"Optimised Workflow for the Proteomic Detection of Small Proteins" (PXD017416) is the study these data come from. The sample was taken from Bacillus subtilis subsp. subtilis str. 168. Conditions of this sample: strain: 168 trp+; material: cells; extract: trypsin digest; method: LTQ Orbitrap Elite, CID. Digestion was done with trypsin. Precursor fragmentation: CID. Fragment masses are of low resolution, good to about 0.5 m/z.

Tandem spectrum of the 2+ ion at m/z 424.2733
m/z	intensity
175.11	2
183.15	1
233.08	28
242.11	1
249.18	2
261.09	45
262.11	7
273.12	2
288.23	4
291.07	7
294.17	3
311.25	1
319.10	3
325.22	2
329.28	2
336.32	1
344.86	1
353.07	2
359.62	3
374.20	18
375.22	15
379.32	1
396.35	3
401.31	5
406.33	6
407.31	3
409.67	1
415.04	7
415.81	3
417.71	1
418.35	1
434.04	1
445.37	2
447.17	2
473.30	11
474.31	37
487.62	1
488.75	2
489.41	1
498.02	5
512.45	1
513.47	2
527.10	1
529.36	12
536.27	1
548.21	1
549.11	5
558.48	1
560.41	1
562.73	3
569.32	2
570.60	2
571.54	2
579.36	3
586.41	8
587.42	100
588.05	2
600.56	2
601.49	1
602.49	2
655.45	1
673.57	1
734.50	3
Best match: LFIVLSR (high, 99%)
Molecular formula: C41H70N10O9 | Theoretical neutral mass: 846.5327 Da | Error: -0.8 ppm | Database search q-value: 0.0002 | Protein match: HTH-type transcriptional regulator MhqR (mhqR, O31672) | Residues: 8-14 | Species: Bacillus subtilis | Observed mass: 846.532 Da | Order not shown by the fragments: none
Identified fragments: [(175.11, "y1"), (233.08, "a2"), (261.09, "b2"), (262.11, "y2"), (294.17, "y5^2+"), (374.20, "b3"), (375.22, "y3"), (473.30, "b4"), (474.31, "y4"), (586.41, "b5"), (587.42, "y5"), (734.50, "y6")]